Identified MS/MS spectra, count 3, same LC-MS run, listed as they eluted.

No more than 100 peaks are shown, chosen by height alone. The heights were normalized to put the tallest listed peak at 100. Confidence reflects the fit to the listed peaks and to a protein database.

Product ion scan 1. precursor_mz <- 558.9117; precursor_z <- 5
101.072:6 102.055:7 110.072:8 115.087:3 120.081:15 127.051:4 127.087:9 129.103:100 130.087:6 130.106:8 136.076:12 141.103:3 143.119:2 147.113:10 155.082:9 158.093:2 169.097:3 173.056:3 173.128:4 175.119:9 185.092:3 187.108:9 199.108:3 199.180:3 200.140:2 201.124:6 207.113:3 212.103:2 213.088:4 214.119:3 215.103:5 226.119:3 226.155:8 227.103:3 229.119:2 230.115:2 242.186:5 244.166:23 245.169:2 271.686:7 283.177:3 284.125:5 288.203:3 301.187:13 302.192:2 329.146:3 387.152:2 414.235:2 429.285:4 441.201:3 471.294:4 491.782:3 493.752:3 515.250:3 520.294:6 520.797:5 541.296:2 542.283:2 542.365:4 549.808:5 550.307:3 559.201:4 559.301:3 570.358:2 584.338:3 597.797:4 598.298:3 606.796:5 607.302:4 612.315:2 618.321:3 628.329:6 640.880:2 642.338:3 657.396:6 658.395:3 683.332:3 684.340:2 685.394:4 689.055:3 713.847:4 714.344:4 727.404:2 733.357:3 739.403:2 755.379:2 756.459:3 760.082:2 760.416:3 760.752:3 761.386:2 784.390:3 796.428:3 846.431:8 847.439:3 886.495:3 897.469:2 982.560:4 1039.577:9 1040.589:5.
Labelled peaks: y1+ (147.113), y2+ (244.166), y3+ (301.187), y4+ (429.285), y5+ (542.365), y5++ (271.686), y6+ (657.396), y7+ (756.459), y9+ (982.560), y9++ (491.782), y10+ (1039.577), y10++ (520.294), y11++ (584.338), y12++ (640.880), y22+++ (760.082), b2+ (242.186), b4+ (414.235), b6+ (628.329), b7+ (727.404), y1-H2O+ (129.103), y1-NH3+ (130.087), y2-H2O+ (226.155), y3-H2O+ (283.177), b3-H2O++ (141.103), b4-NH3++ (199.108), internal GPE (284.125), internal GDVD (387.152), internal PEVD (441.201), imm. E (102.055), y1-H2O+ iso1 (130.106), y2+ iso1 (245.169), y3+ iso1 (302.192), y10++ iso1 (520.797), y6+ iso1 (658.395), y22+++ iso1 (760.416), y22+++ iso2 (760.752), y10+ iso1 (1040.589)
Match: IKGDVDVTGPKVEGDLKGPEVDLKGPK
P(correct): 0.99
Explained intensity: 53% | Source protein: Neuroblast differentiation-associated protein AHNAK (AHNAK, Q09666) | Position in protein: 2849-2875

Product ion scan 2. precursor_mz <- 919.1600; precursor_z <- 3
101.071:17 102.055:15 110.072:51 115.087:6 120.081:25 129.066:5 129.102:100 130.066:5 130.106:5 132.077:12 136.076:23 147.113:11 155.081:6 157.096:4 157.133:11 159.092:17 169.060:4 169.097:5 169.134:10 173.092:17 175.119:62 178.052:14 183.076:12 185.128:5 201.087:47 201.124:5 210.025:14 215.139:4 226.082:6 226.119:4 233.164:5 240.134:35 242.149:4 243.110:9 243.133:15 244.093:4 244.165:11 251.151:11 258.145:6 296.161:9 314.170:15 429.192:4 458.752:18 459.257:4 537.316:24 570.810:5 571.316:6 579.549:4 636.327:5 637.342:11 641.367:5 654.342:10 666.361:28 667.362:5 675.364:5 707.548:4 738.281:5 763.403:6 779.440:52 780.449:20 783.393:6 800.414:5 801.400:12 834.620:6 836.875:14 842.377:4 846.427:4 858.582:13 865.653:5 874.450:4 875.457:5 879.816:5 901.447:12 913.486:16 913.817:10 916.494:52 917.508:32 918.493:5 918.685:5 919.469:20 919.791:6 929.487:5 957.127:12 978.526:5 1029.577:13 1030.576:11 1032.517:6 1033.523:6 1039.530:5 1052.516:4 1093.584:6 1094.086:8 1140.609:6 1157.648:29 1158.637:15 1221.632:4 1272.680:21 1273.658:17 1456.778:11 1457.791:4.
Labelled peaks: y1+ (175.119), y4+ (537.316), y5+ (666.361), y6+ (779.440), y7+ (916.494), y7++ (458.752), y8+ (1029.577), y9+ (1157.648), y10+ (1272.680), y12+ (1456.778), y20++ (1221.632), b2+ (201.087), b3+ (314.170), b5+ (571.316), b7+ (801.400), b8+ (929.487), y9-NH3+ (1140.609), y9-NH3++ (570.810), b2-H2O+ (183.076), b3-H2O+ (296.161), b6-H2O+ (654.342), b7-H2O+ (783.393), b9-H2O+ (1039.530), a1+ (102.055), a2+ (173.092), p-NH3+++ (913.486), internal AL-CO (157.133), internal AL (185.128), internal LE-CO (215.139), internal EK-H2O (240.134), internal QL (242.149), internal LE (243.133), internal DQ (244.093), internal LH (251.151), internal EK (258.145), imm. Q (101.071), imm. H (110.072), imm. Y (136.076), y7++ iso1 (459.257), y5+ iso1 (667.362), y6+ iso1 (780.449), p-NH3+++ iso1 (913.817), y8+ iso1 (1030.576), y12+ iso1 (1457.791)
Match: EALEKTEKQLEAIDQLHLEYAKR
P(correct): 0.99
Explained intensity: 57% | Source protein: Alpha-actinin-4 (ACTN4, O43707) | Position in protein: 514-536

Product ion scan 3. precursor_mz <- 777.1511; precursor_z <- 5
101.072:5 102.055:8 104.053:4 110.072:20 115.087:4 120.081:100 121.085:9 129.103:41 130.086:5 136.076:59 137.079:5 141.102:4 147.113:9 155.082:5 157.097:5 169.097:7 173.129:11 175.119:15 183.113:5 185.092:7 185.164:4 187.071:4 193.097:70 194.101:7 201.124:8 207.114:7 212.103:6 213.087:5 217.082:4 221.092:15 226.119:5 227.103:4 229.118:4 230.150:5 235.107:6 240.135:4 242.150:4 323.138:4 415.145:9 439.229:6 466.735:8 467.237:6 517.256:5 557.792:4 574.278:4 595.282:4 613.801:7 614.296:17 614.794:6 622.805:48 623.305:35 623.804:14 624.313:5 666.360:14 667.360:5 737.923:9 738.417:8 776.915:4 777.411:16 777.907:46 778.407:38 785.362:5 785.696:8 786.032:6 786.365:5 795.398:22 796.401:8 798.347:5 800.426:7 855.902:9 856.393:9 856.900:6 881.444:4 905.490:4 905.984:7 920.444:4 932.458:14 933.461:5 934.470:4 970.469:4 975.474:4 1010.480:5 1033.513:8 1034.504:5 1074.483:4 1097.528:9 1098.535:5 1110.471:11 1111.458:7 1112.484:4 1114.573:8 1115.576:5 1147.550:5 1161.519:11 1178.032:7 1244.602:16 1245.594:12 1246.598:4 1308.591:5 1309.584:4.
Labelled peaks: y1+ (175.119), y3+ (439.229), y5+ (666.360), y6+ (795.398), y7+ (932.458), y7++ (466.735), y8+ (1033.513), y8++ (517.256), y9+ (1147.550), y9++ (574.278), y10+ (1244.602), y10++ (622.805), y14++ (855.902), y16++ (970.469), y20+++ (785.362), b2+ (221.092), y10-H2O++ (613.801), y10-NH3++ (614.296), a2+ (193.097), internal PS-CO (157.097), internal PS (185.092), internal AD (187.071), internal FS-CO (207.114), internal PN (212.103), internal DP (213.087), internal SE (217.082), internal TK (230.150), internal FS (235.107), internal DPSD (415.145), imm. E (102.055), imm. M (104.053), imm. H (110.072), imm. F (120.081), imm. Y (136.076), imm. F iso1 (121.085), imm. Y iso1 (137.079), a2+ iso1 (194.101), y7++ iso1 (467.237), y10-NH3++ iso1 (614.794), y10++ iso1 (623.305), y10++ iso2 (623.804), y5+ iso1 (667.360), y20+++ iso1 (785.696), y20+++ iso2 (786.032), y20+++ iso3 (786.365), y6+ iso1 (796.401), y7+ iso1 (933.461), y7+ iso2 (934.470)
Match: GYFSEEM(ox)NRVLADPSDDTKGFFDPNTHENLTYR
P(correct): 0.90
Explained intensity: 61% | Source protein: Plectin (PLEC, Q15149) | Position in protein: 3629-3661

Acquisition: This one is from Homo sapiens. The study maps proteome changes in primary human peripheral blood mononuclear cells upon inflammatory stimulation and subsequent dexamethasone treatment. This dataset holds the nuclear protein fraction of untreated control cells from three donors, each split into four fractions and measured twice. Nuclear protein extracts of untreated PBMCs, split into four fractions, digested and analysed by LC-MS/MS on a Q Exactive high-resolution mass spectrometer. Experimental condition: material: peripheral blood mononuclear cells; treatment: untreated control; extract: nuclear proteins; method: Q Exactive LC-MS/MS. Proteins were proteolysed with trypsin. Fragmentation: HCD.